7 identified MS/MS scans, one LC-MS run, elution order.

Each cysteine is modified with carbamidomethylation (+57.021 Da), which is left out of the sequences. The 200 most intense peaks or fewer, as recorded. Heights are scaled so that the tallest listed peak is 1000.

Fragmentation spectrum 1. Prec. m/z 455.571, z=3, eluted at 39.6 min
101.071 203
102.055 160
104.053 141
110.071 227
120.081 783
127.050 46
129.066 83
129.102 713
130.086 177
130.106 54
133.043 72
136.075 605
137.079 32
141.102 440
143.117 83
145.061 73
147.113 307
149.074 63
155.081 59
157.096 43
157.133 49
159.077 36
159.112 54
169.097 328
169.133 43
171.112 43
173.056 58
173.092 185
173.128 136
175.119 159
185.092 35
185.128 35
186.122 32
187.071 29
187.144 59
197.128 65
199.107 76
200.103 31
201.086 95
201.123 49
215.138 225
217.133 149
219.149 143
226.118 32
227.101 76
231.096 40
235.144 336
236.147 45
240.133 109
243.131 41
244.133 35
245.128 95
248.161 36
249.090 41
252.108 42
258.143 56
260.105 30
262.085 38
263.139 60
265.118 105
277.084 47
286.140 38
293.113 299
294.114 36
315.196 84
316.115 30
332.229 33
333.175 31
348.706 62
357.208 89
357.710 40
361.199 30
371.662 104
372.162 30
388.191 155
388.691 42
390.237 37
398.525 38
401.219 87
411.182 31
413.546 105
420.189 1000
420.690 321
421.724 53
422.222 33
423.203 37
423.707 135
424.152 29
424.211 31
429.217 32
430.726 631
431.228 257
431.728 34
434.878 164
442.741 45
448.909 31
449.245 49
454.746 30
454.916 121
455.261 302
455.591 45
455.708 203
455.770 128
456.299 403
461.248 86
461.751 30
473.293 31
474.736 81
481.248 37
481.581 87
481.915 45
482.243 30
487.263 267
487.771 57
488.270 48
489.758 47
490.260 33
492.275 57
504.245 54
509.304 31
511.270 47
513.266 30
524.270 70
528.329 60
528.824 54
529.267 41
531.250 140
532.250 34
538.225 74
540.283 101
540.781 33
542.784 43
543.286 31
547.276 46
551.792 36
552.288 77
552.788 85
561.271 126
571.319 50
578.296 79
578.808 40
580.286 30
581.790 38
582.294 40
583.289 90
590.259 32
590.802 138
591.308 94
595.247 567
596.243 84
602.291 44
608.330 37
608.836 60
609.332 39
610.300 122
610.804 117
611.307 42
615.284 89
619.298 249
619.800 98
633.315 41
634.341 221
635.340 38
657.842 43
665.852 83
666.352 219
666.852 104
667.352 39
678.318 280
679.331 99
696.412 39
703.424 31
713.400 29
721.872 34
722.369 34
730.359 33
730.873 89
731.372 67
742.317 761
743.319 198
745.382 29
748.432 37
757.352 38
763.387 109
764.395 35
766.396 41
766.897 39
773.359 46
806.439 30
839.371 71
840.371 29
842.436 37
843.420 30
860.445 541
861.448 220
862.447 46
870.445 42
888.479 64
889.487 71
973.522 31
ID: VYEIPEGTKNSK
Probability correct: 0.99
Mods: none; Monoisotopic mass: 1363.6983 Da; Matched intensity: 24%; Order not shown by the fragments: E6-S11
Fragment matches: y1-H2O = 129.102, y8^2+ = 430.726, imm(Y) = 136.075, y8 = 860.445, a2 = 235.144, y1 = 147.113, y9^2+ = 487.263, y8^2+ isotope = 431.228, y8 isotope = 861.448, y1-NH3 = 130.086, imm(E) = 102.055, y7 = 763.387, b2-H2O = 245.128, b2 = 263.139, y1-H2O isotope = 130.106, y8-H2O^2+ = 421.724, y8 2nd isotope = 862.447, a2 isotope = 236.147, y10-H2O^2+ = 542.784, y11^2+ = 633.315, y8-H2O = 842.436, y10^2+ = 551.792, y7 isotope = 764.395, y8^2+ 2nd isotope = 431.728, y8-H2O^2+ isotope = 422.222, imm(Y) isotope = 137.079, y10-H2O^2+ isotope = 543.286, y9 = 973.522, y8-NH3 = 843.420, int(PEGTK) = 513.266, y7-H2O = 745.382

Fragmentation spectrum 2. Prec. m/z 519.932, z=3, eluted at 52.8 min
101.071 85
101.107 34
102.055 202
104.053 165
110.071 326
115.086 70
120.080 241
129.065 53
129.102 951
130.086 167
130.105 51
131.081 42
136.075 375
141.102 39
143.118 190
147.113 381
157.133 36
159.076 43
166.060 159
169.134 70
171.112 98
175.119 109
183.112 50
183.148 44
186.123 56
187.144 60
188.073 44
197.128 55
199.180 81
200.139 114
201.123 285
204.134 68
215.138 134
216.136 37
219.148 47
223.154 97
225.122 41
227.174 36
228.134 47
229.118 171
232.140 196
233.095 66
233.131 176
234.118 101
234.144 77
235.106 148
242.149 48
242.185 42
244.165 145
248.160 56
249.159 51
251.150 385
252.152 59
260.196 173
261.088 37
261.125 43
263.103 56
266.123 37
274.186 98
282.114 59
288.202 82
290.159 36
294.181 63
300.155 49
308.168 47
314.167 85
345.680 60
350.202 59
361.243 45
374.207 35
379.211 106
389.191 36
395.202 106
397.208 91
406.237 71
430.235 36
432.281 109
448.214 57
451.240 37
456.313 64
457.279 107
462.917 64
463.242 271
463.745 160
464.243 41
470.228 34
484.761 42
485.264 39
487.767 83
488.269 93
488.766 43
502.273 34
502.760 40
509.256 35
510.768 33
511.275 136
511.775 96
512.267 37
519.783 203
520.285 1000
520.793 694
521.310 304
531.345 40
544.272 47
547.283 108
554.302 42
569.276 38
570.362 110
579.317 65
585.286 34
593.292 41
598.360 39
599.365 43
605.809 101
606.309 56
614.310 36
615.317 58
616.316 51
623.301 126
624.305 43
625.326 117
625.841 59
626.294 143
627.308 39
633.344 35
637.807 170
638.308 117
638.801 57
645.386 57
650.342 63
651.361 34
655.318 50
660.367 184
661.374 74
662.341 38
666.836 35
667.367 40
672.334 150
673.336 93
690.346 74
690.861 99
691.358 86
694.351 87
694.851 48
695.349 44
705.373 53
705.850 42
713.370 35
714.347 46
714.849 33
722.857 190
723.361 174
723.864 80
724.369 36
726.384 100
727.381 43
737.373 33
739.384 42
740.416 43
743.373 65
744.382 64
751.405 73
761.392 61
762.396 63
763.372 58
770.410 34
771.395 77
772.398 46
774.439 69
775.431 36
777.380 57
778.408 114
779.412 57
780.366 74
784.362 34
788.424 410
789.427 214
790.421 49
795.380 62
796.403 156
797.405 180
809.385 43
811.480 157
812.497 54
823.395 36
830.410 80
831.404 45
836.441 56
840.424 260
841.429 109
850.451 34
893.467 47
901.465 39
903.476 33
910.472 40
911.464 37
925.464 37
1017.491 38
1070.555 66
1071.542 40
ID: IGIGM[+15.9949]GYVKPEYSK
Probability correct: 0.90
Mods: oxidation on M5; Monoisotopic mass: 1556.7909 Da; Matched intensity: 23%; Order not shown by the fragments: G4-M5, G6-Y7, P10-E11
Fragment matches: y1-H2O = 129.102, y1 = 147.113, imm(Y) = 136.075, imm(E) = 102.055, y13^2+ = 722.857, a2 = 143.118, y13^2+ isotope = 723.361, y11^2+ = 637.807, y1-NH3 = 130.086, imm(M) = 104.053, y5 = 623.301, y11^2+ isotope = 638.308, y11-CH4SO^2+ = 605.809, y13-CH4SO^2+ = 690.861, b2 = 171.112, y3 = 397.208, y12^2+ = 694.351, y13-CH4SO^2+ isotope = 691.358, y13^2+ 2nd isotope = 723.864, y2 = 234.144, y6 = 751.405, y9 = 1070.555, y11-CH4SO^2+ isotope = 606.309, y1-H2O isotope = 130.105, y12^2+ isotope = 694.851, y13-NH3^2+ = 714.347, y12^2+ 2nd isotope = 695.349, y5 isotope = 624.305, y2-H2O = 216.136, y13^2+ 3rd isotope = 724.369, y7 = 850.451, imm(K) = 101.107, y13-NH3^2+ isotope = 714.849
Probably mixed in: AKNFGFDLK [z=2] - b2 = 200.139, y2 = 260.196, y5 = 579.317, y6 = 726.384, b7 = 780.366, y7 = 840.424

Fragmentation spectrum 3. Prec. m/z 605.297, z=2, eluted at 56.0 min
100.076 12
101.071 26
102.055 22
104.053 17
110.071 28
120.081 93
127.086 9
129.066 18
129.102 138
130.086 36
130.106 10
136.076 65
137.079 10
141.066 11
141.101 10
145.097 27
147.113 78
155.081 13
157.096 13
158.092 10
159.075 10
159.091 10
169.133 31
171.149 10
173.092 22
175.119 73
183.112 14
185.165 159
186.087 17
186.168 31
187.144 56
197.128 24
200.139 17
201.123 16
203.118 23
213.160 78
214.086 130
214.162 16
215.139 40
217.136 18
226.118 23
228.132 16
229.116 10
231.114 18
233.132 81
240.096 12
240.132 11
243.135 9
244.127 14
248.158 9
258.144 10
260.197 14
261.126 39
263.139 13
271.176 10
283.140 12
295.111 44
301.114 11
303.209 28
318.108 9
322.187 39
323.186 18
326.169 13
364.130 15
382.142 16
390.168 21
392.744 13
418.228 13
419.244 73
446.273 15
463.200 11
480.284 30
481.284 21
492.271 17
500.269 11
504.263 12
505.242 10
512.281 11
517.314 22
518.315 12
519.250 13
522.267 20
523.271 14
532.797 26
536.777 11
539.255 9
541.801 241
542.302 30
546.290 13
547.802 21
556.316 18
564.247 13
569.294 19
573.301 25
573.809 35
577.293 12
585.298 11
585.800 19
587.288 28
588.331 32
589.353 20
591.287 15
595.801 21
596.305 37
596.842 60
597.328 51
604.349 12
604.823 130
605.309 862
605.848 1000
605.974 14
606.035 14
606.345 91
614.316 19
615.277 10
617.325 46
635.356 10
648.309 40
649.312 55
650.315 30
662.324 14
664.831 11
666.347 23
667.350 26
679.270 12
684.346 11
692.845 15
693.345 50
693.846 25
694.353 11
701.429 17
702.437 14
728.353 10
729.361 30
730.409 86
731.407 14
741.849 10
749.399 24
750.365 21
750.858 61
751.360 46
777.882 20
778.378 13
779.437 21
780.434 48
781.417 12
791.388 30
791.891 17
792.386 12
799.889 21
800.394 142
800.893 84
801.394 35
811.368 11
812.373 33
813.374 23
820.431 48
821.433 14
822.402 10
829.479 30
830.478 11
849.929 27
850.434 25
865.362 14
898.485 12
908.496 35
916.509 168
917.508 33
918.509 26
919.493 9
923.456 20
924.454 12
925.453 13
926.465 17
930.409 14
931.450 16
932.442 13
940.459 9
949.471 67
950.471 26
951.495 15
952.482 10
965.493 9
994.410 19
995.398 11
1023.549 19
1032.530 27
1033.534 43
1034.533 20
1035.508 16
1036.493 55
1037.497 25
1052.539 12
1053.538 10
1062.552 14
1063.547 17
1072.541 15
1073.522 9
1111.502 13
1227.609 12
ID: M[+15.9949]LEANINNFK
Probability correct: 0.90
Mods: oxidation on M1; Monoisotopic mass: 1208.5860 Da; Matched intensity: 12%; Order not shown by the fragments: N7-F9
Fragment matches: y1-H2O = 129.102, imm(F) = 120.081, a2 = 233.132, y1 = 147.113, y8 = 949.471, y7 = 820.431, b2 = 261.126, y1-NH3 = 130.086, y8 isotope = 950.471, prec-CH4SO^2+ = 573.301, b2-CH4SO = 197.128, y6 = 749.399, imm(E) = 102.055, b3 = 390.168, y4 = 522.267, y9 isotope = 1063.547, imm(M) = 104.053, y4 isotope = 523.271, y9 = 1062.552, y7 isotope = 821.433, b3-CH4SO = 326.169, y1-H2O isotope = 130.106, y5 = 635.356, y4-NH3 = 505.242
Probably mixed in: IVVDGTGHDSEIAATVAR [z=3] - y1 = 175.119, b2 = 213.160, y4 = 446.273, y7 = 701.429, y9 = 917.508, y10 = 1032.530

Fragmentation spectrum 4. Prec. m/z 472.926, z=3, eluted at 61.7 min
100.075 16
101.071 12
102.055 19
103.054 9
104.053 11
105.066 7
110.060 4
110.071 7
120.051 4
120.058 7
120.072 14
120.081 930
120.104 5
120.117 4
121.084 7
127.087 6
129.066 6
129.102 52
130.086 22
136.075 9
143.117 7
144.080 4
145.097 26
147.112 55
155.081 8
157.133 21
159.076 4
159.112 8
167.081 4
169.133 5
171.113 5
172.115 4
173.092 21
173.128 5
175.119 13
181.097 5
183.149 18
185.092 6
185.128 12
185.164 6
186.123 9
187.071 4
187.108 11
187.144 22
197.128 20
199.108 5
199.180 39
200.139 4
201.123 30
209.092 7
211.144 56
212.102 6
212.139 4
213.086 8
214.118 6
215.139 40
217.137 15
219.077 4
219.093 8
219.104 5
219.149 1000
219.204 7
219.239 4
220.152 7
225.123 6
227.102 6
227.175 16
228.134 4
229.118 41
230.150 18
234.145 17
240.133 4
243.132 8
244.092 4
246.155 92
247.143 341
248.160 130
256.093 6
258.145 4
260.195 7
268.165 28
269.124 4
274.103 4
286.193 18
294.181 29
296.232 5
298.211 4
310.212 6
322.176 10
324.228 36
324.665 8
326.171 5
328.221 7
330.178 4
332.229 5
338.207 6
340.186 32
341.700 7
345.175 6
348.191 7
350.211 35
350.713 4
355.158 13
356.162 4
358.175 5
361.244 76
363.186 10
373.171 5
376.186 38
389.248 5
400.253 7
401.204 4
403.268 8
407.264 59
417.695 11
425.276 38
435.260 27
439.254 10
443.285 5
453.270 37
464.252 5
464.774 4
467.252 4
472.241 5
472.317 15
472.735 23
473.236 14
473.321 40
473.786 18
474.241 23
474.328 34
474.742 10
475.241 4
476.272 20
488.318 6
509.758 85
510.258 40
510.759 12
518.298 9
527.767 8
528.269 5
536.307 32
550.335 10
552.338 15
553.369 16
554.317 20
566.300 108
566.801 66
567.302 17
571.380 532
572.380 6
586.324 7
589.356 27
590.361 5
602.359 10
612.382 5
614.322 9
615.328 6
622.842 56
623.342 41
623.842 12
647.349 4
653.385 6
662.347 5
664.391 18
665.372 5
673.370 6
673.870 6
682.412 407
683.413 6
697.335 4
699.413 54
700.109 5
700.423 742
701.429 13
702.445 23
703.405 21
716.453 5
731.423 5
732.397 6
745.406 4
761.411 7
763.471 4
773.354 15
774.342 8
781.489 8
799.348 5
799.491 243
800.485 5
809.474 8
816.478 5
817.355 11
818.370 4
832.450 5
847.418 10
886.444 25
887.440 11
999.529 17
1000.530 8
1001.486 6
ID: ATILALGEMRDAR
Probability correct: 0.90
Mods: none; Monoisotopic mass: 1415.7555 Da; Matched intensity: 10%; Organism: Bacteroides intestinalis; Order not shown by the fragments: A5-L6, G7-E8, M9-R10
Fragment matches: y10^2+ = 566.300, y2 = 246.155, y9^2+ = 509.758, y10^2+ isotope = 566.801, y11^2+ = 622.842, y11^2+ isotope = 623.342, y9^2+ isotope = 510.258, b3-H2O = 268.165, a2 = 145.097, b2 = 173.092, imm(E) = 102.055, y10^2+ 2nd isotope = 567.302, y1 = 175.119, y9^2+ 2nd isotope = 510.759, y11^2+ 2nd isotope = 623.842, y7^2+ = 417.695, y7-NH3 = 817.355, imm(M) = 104.053, y11-NH3^2+ = 614.322, b2-H2O = 155.081, y5^2+ = 324.665, y12^2+ isotope = 673.870, y9-NH3 = 1001.486, y12^2+ = 673.370, y3^2+ = 181.097, prec-NH3^3+ = 467.252
Probably mixed in: FVEPLITK [z=2] - y1 = 147.112, b2 = 247.143, y2 = 248.160, y3 = 361.244, b3 = 376.186, b4 = 473.236, y4 = 474.328, y5 = 571.380, b5 = 586.324, y6 = 700.423, y7 = 799.491

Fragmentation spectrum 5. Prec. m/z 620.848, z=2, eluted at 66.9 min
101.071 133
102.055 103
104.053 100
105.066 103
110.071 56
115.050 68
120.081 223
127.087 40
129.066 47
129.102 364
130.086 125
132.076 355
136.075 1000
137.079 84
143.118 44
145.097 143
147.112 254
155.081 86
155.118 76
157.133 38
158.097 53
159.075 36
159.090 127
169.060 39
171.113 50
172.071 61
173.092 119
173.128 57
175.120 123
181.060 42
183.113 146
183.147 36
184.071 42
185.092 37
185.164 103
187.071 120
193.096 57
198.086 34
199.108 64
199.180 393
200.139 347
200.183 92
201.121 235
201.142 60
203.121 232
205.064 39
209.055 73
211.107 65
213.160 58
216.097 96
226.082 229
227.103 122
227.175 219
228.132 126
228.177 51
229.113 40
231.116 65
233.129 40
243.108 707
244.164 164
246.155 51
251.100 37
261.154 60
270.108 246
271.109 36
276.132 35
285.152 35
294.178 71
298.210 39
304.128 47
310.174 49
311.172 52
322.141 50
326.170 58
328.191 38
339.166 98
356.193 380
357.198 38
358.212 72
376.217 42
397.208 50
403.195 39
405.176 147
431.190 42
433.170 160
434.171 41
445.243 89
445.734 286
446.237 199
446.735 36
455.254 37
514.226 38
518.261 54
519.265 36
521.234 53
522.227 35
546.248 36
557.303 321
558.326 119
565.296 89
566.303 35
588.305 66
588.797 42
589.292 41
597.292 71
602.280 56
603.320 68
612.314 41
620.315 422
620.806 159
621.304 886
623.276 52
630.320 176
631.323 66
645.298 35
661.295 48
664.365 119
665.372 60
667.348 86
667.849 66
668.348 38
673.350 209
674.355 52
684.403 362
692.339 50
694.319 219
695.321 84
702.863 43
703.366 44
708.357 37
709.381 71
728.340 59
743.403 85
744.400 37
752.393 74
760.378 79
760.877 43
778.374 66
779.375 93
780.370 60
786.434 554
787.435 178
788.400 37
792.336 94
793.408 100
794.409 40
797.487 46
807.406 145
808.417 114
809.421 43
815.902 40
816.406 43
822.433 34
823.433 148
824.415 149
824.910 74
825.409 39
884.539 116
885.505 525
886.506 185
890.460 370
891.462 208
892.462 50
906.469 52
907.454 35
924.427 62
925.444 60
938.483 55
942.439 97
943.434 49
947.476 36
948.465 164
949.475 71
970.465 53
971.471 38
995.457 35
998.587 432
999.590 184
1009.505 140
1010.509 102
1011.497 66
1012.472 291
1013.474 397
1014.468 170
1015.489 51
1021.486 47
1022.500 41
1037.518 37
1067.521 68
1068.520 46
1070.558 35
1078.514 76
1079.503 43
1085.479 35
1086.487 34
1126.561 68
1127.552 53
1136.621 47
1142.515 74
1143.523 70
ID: NQLVLDLSNPK
Probability correct: 0.99
Mods: none; Monoisotopic mass: 1239.6823 Da; Matched intensity: 22%; Order not shown by the fragments: N1-Q2
Fragment matches: b2 = 243.108, y7 = 786.434, y8 = 885.505, y9 = 998.587, b3 = 356.193, y1-H2O = 129.102, y1 = 147.112, b2-NH3 = 226.082, y6 = 673.350, y8 isotope = 886.506, y9 isotope = 999.590, y7 isotope = 787.435, y2 = 244.164, imm(Q) = 101.071, y1-NH3 = 130.086, y5 = 558.326, b3-NH3 = 339.166, y4 = 445.243, y3 = 358.212, y6 isotope = 674.355, b3 isotope = 357.198

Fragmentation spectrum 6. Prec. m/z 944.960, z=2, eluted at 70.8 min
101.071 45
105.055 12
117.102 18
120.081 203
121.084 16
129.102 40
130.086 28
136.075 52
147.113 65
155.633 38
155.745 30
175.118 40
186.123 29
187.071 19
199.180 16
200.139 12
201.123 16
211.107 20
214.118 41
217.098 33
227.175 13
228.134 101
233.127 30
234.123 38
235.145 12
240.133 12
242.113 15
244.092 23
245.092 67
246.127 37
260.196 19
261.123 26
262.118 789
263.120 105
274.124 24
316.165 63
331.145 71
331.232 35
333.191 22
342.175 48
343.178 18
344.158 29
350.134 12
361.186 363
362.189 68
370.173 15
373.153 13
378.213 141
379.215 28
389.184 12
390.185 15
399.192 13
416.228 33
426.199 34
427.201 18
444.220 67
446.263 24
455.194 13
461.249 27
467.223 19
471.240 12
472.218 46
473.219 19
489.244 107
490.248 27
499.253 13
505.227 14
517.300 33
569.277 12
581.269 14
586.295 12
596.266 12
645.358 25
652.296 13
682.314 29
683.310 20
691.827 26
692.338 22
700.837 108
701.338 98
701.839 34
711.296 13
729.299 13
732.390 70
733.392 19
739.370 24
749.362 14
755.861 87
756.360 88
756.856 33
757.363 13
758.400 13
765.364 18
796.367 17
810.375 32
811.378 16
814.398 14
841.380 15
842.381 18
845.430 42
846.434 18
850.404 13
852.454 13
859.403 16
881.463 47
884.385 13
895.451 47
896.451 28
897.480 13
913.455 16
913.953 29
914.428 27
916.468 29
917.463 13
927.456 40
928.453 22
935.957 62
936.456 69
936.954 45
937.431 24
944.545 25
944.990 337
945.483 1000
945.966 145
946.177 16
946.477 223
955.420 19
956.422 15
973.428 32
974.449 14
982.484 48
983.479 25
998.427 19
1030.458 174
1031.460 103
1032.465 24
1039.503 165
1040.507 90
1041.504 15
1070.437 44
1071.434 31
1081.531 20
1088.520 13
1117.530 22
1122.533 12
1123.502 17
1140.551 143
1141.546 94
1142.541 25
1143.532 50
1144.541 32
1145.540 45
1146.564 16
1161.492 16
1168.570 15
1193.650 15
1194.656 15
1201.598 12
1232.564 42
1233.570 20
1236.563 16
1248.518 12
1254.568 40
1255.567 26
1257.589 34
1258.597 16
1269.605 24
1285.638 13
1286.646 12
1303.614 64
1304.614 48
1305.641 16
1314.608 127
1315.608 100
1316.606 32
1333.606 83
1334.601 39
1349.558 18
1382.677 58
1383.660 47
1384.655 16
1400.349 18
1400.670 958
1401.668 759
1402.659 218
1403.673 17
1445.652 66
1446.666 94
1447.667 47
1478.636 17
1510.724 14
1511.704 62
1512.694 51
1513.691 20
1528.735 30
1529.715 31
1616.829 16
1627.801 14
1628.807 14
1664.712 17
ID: FNVQPYTGSYSQADALK
Probability correct: 0.99
Mods: none; Monoisotopic mass: 1887.9003 Da; Matched intensity: 52%; Order not shown by the fragments: F1-N2
Fragment matches: y13 = 1400.670, b2 = 262.118, y13 isotope = 1401.668, b3 = 361.186, imm(F) = 120.081, y10 = 1039.503, y11 = 1140.551, y13^2+ = 700.837, b4 = 489.244, b2 isotope = 263.120, int(VQ) = 228.134, y13^2+ isotope = 701.338, y11 isotope = 1141.546, y10 isotope = 1040.507, y14-NH3^2+ = 756.360, y14-H2O^2+ = 755.861, y7 = 732.390, prec-H2O^2+ isotope = 936.456, b3 isotope = 362.189, b2-NH3 = 245.092, y1 = 147.113, y12 = 1303.614, y14-NH3 = 1511.704, prec-H2O^2+ = 935.957, imm(Y) = 136.075, y9 = 982.484, int(NVQ) = 342.175, y12 isotope = 1304.614, y8 = 895.451, b4-NH3 = 472.218, prec-H2O^2+ 2nd isotope = 936.954, imm(Q) = 101.071, int(NV) = 214.118, y1-H2O = 129.102, a2 = 234.123, y3 = 331.232, y13^2+ 2nd isotope = 701.839, y14-NH3^2+ isotope = 756.856, y5 = 517.300, int(PY-CO) = 233.127, y14 = 1528.735, b3-NH3 = 344.158, int(NV-CO) = 186.123, y8 isotope = 896.451, y1-NH3 = 130.086, b4 isotope = 490.248, a4 = 461.249, int(PY) = 261.123, y13-H2O^2+ = 691.827, y6 = 645.358, y11 2nd isotope = 1142.541, y9 isotope = 983.479, y4 = 446.263, a3 = 333.191, int(AD) = 187.071, y2 = 260.196, y7 isotope = 733.392, b4-NH3 isotope = 473.219, int(NVQ) isotope = 343.178, imm(F) isotope = 121.084, y10 2nd isotope = 1041.504, y15^2+ = 814.398, y14-H2O = 1510.724, b6 = 749.362, y15 = 1627.801, y15 isotope = 1628.807, y14-NH3^2+ 2nd isotope = 757.363, b7 = 850.404, int(VQ-CO) = 200.139, y11-H2O = 1122.533, int(QPY) = 389.184, b5 = 586.295

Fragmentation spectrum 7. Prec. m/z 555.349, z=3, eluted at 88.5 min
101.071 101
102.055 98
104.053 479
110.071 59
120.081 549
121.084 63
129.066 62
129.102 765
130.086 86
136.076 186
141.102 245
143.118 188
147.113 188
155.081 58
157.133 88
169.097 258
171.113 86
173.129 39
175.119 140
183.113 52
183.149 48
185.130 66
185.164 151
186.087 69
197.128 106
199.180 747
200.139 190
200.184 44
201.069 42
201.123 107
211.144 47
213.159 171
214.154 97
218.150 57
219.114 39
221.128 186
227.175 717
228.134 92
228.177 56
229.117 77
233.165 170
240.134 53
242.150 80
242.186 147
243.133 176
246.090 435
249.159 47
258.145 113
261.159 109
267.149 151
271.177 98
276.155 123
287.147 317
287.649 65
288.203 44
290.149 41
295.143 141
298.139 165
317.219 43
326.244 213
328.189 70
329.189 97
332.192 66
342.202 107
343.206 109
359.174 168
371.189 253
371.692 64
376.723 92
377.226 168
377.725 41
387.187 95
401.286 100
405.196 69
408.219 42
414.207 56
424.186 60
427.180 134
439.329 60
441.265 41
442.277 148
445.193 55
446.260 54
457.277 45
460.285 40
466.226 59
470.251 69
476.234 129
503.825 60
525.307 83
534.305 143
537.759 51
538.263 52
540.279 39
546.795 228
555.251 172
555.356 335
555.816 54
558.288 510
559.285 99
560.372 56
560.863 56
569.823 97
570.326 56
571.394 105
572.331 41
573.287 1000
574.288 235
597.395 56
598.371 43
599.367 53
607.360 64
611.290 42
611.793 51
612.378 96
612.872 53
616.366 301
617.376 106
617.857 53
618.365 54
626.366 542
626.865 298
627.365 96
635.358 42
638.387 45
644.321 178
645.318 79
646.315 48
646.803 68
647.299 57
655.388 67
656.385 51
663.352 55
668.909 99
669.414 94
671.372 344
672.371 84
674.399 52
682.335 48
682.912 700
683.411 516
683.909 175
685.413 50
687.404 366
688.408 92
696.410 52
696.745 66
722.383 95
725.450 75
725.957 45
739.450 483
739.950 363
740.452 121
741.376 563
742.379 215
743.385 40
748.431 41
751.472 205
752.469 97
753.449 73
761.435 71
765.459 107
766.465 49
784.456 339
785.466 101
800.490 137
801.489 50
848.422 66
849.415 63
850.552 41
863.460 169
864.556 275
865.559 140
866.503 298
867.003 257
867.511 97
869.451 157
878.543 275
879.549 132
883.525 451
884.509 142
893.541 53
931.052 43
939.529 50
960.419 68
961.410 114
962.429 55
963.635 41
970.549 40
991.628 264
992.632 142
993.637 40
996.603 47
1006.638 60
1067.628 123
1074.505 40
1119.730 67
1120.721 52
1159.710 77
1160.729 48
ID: LLIKEPGILAGIEVAK
Probability correct: 0.90
Mods: none; Monoisotopic mass: 1663.0284 Da; Matched intensity: 17%; Order not shown by the fragments: I3-E5, P6-G7, G11-I12
Fragment matches: y1-H2O = 129.102, a2 = 199.180, b2 = 227.175, y7 = 687.404, y6 = 616.366, b8 = 864.556, b7 = 751.472, y2-H2O = 200.139, y1 = 147.113, b8 isotope = 865.559, y8 = 800.490, y2-NH3 = 201.123, imm(E) = 102.055, b7 isotope = 752.469, y7 isotope = 688.408, y1-NH3 = 130.086, y2 = 218.150, b2 isotope = 228.177, b5 = 597.395, y4 = 446.260, y8 isotope = 801.489, a2 isotope = 200.184, y3 = 317.219
Probably mixed in: MNIKPLADRVLILPAPAEEK [z=4] - b2 = 246.090, y2 = 276.155, b3 = 359.174, y3 = 405.196, y4 = 476.234, y5 = 573.287, y6 = 644.321, y7 = 741.376

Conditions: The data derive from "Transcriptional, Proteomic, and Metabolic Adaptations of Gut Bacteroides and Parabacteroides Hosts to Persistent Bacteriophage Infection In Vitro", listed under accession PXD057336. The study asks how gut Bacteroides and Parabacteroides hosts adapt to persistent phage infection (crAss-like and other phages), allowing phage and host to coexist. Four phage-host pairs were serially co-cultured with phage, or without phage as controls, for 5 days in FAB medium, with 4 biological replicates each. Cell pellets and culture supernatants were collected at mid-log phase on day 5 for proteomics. The peptides come from proteins digested with trypsin. The fragmentation method was HCD, and the measurements were made on Orbitrap Exploris 480.